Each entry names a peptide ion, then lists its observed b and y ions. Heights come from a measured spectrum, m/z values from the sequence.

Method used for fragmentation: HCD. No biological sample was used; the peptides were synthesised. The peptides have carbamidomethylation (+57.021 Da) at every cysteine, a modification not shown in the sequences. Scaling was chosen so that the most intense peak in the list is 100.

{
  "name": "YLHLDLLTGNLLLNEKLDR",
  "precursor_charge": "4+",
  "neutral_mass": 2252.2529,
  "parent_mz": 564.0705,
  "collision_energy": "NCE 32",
  "mz_values": [175.119,266.166,277.155,290.146,321.666,330.687,378.208,387.709,403.230,414.214,434.750,444.251,462.596,485.274,500.291,500.793,527.298,531.325,557.335,614.356,627.348,642.325,642.867,660.367,693.391,749.933,755.409,774.410,797.454,868.493,887.495,969.540,1000.579,1026.562,1113.663,1140.605,1284.727],
  "intensity_values": [25,2,5,9,5,1,4,16,19,22,2,47,3,8,3,66,8,20,33,33,2,58,72,17,76,3,100,56,2,26,62,2,29,2,5,3,1],
  "ion": ["y1","y4²⁺","b2","y2","b5²⁺","y5²⁺","b6²⁺","y6²⁺","y3","b3","b7²⁺","y7²⁺","y12³⁺","b8²⁺","y13³⁺","y8²⁺","b4","y4","y9²⁺","y10²⁺","b11²⁺","b5","y11²⁺","y5","y12²⁺","y13²⁺","b6","y6","b14²⁺","b7","y7","b8","y8","b9","y9","b10","y11"]
}

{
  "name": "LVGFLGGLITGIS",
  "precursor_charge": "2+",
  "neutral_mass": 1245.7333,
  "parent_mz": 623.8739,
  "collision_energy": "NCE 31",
  "mz_values": [106.050,213.160,219.134,270.181,276.155,377.203,417.250,530.334,587.355,644.377,717.414,757.461,870.545,1028.614],
  "intensity_values": [47,75,34,17,6,19,22,15,7,32,7,100,29,62],
  "ion": ["y1","b2","y2","b3","y3","y4","b4","b5","b6","b7","y8","b8","b9","b11"]
}

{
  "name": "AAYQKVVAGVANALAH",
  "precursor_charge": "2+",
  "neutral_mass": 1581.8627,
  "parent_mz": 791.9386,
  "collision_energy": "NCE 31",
  "mz_values": [143.081,156.077,227.114,306.145,340.198,411.235,434.203,444.751,494.285,525.278,529.803,562.298,575.341,586.825,596.315,622.343,639.370,661.367,678.885,695.383,714.404,720.902,752.405,756.420,760.435,823.442,831.472,888.494,922.510,987.562,1021.579,1058.599,1149.674,1172.642,1243.679,1277.732,1356.763,1427.801,1440.796],
  "intensity_values": [3,100,57,24,16,11,29,2,5,11,6,15,10,8,20,22,5,51,1,5,1,8,34,2,25,41,16,5,47,8,35,4,18,2,5,2,5,7,1],
  "ion": ["b2","y1","y2","b3","y3","y4","b4","b9²⁺","b10²⁺","y5","b11²⁺","b5","y12²⁺","b12²⁺","y6","b13²⁺","y13²⁺","b6","b14²⁺","y7","b15²⁺","y14²⁺","y8","y15²⁺","b7","y9","b8","b9","y10","b10","y11","b11","y12","b12","b13","y13","b14","b15","y14"]
}

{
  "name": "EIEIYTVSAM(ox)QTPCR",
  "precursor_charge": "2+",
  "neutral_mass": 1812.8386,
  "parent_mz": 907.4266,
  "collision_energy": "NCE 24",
  "mz_values": [243.134,372.177,432.202,485.261,533.244,533.250,648.324,749.372,808.344,879.381,966.413,1065.482,1166.529,1329.593,1382.651,1442.677],
  "intensity_values": [19,32,61,14,15,15,8,10,17,14,100,36,49,55,10,14],
  "ion": ["b2","b3","y3","b4","y9²⁺","y4","b5","b6","y6","y7","y8","y9","y10","y11","b12","y12"]
}

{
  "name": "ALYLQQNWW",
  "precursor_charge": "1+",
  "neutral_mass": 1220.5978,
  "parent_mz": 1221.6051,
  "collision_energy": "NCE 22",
  "mz_values": [205.097,348.192,391.176,461.276,505.219,589.334,633.278,717.393,761.337,831.436,874.421,1017.515,1037.484],
  "intensity_values": [1,7,4,7,2,14,21,33,18,39,12,100,11],
  "ion": ["y1","b3","y2","b4","y3","b5","y4","b6","y5","b7","y6","b8","y7"]
}

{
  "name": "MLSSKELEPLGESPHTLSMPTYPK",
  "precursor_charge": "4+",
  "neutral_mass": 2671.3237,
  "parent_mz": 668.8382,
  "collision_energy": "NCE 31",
  "mz_values": [147.113,244.166,245.132,303.168,332.164,407.229,459.734,508.277,547.291,579.622,585.631,587.800,605.329,636.326,646.328,676.333,679.842,722.359,736.370,744.364,752.052,772.874,789.417,810.074,810.396,823.402,829.416,847.768,868.930,877.943,918.460,936.486,999.006,1037.534,1174.593,1271.645],
  "intensity_values": [21,100,34,8,6,15,3,6,4,11,21,11,27,23,7,15,6,5,7,6,8,53,11,9,26,18,27,5,6,45,25,10,5,14,4,10],
  "ion": ["y1","y2","b2","y5²⁺","b3","y3","b8²⁺","y4","b5","b16³⁺","y16³⁺","y10²⁺","y5","y11²⁺","b18³⁺","b6","y12²⁺","b20³⁺","y6","y13²⁺","y20³⁺","y14²⁺","b7","y22³⁺","b22³⁺","y7","y15²⁺","y23³⁺","b16²⁺","y16²⁺","b8","y8","y18²⁺","y9","y10","y11"]
}

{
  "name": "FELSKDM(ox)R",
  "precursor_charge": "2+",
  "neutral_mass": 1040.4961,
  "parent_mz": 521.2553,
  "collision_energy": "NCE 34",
  "mz_values": [175.119,277.118,283.142,322.154,383.200,477.234,652.308,720.356,765.392,894.435],
  "intensity_values": [100,78,19,40,35,14,62,14,53,21],
  "ion": ["y1","b2","y4²⁺","y2","y6²⁺","b4","y5","b6","y6","y7"]
}

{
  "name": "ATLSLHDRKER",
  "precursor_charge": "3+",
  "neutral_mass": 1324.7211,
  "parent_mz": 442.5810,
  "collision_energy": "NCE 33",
  "mz_values": [173.092,175.119,294.682,304.162,352.196,420.725,432.257,477.267,520.783,577.325,588.358,627.849,703.385],
  "intensity_values": [11,19,5,1,3,12,3,15,100,96,7,27,1],
  "ion": ["b2","y1","y4²⁺","y2","y5²⁺","y6²⁺","y3","y7²⁺","y8²⁺","y9²⁺","y4","y10²⁺","y5"]
}

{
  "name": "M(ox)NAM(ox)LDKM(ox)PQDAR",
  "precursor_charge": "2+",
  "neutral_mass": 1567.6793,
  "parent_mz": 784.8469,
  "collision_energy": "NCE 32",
  "mz_values": [175.119,246.156,262.086,333.123,361.183,431.216,480.158,488.729,489.242,586.294,593.242,618.789,654.308,708.269,711.329,733.330,836.364,861.425,976.452,983.399,1089.536,1236.571,1307.608,1323.538],
  "intensity_values": [10,100,31,34,7,2,16,2,2,84,2,6,18,6,7,20,4,23,22,4,17,5,3,5],
  "ion": ["y1","y2","b2","b3","y3","y7²⁺","b4","y8²⁺","y4","y5","b5","y10²⁺","y11²⁺","b6","y12²⁺","y6","b7","y7","y8","b8","y9","y10","y11","b11"]
}

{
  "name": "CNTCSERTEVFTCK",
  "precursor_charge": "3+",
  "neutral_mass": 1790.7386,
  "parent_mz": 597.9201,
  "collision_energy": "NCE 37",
  "mz_values": [147.113,275.081,307.143,376.129,408.191,555.260,585.285,628.801,654.328,708.816,759.340,816.361],
  "intensity_values": [67,30,100,20,50,38,8,37,11,33,35,8],
  "ion": ["y1","b2","y2","b3","y3","y4","y9²⁺","y10²⁺","y5","y11²⁺","y12²⁺","y13²⁺"]
}

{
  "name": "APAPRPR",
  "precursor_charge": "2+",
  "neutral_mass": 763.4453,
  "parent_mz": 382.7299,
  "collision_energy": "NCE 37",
  "mz_values": [169.097,175.119,240.134,263.166,272.172,298.685,347.211,525.326,596.363],
  "intensity_values": [72,50,6,29,27,17,100,21,20],
  "ion": ["b2","y1","b3","y4²⁺","y2","y5²⁺","y6²⁺","y4","y5"]
}

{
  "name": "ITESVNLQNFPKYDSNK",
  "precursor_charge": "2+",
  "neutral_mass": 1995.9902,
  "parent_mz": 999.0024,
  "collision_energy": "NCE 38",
  "mz_values": [147.113,215.139,261.156,344.182,348.188,431.214,463.215,530.282,626.278,644.325,754.373,757.409,851.426,998.494,999.511,1112.537,1240.596,1353.680,1467.723],
  "intensity_values": [17,53,18,10,35,12,29,3,46,7,13,8,100,21,21,13,4,6,8],
  "ion": ["y1","b2","y2","b3","y3","b4","y4","b5","y5","b6","y6","b7","y7","y8","b9","y9","y10","y11","y12"]
}

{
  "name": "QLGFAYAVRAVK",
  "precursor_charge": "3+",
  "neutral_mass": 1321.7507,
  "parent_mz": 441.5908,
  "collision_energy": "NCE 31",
  "mz_values": [147.113,237.163,242.150,246.181,286.698,299.171,317.218,322.216,403.748,439.266,446.240,473.319,512.801,539.296,541.311,572.388,588.830,597.853,643.425,806.488,877.525,1081.615],
  "intensity_values": [30,1,6,4,3,1,3,16,57,100,1,13,15,1,62,38,7,5,85,41,28,1],
  "ion": ["y1","y4²⁺","b2","y2","y5²⁺","b3","y3","y6²⁺","y7²⁺","y8²⁺","b4","y4","y9²⁺","b10²⁺","y10²⁺","y5","b11²⁺","y11²⁺","y6","y7","y8","y10"]
}